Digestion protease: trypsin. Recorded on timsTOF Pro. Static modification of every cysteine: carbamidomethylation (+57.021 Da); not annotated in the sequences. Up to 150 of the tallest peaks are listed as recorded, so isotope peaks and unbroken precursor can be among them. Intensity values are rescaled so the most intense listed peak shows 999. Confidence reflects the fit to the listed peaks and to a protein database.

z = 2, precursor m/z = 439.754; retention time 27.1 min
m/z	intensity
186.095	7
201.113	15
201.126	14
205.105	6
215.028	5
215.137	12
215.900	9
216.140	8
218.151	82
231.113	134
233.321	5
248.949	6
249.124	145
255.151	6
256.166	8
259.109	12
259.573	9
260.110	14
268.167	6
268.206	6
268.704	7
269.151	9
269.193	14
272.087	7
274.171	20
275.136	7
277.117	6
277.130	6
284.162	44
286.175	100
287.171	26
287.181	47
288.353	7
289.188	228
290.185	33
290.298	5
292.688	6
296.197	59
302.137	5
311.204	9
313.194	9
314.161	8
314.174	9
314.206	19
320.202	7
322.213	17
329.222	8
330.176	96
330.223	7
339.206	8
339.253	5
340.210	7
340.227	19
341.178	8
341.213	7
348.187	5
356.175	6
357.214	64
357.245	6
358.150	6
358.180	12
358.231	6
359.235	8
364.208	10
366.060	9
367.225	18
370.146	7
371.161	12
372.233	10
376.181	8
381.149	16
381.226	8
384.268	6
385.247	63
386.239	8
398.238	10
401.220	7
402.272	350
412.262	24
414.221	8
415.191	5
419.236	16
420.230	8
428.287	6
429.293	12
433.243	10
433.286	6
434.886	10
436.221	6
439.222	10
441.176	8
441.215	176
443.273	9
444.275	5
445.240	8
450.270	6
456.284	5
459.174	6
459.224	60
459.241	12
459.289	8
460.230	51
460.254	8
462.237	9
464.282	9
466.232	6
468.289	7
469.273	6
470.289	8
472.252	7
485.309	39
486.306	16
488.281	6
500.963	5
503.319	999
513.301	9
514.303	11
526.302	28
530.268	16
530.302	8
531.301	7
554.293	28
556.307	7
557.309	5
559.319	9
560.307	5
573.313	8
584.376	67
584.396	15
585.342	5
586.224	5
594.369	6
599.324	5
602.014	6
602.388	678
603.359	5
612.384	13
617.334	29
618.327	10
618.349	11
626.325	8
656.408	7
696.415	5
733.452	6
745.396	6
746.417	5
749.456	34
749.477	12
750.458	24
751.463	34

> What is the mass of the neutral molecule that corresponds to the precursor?
Neutral mass: 877.493 Da; formula: (m/z − 1.00728) × 2.

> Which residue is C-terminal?
It is lysine (K).

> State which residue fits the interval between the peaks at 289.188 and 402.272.
Measured gap 113.084 versus residue mass 113.084: a match to leucine or isoleucine (L/I).

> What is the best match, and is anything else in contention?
{"EFVTLAAK": "99%"}

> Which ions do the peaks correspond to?
201.126 → y2-NH3
215.137 → int. TL
218.151 → y2
249.124 → a2
256.166 → int. LAA
259.109 → b2-H2O
268.167 → int. TLA-H2O
277.117 → b2
286.175 → int. TLA
289.188 → y3
296.197 → int. VTL-H2O
314.206 → int. VTL
357.214 → int. TLAA
358.180 → b3-H2O
385.247 → y4-NH3
402.272 → y4
459.224 → b4-H2O
485.309 → y5-H2O
503.319 → y5
584.376 → y6-H2O
602.388 → y6
749.456 → y7
750.458 → y7+i

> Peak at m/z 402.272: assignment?
The peak at m/z 402.272 is assigned to y4, which represents the last 4 residues (LAAK), charge 1+.

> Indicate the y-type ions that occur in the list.
y2, y3, y4, y5, y6 and y7.

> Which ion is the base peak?
The ion y5 gives the peak at m/z 503.319; it corresponds to the last 5 residues (TLAAK), charge 1+.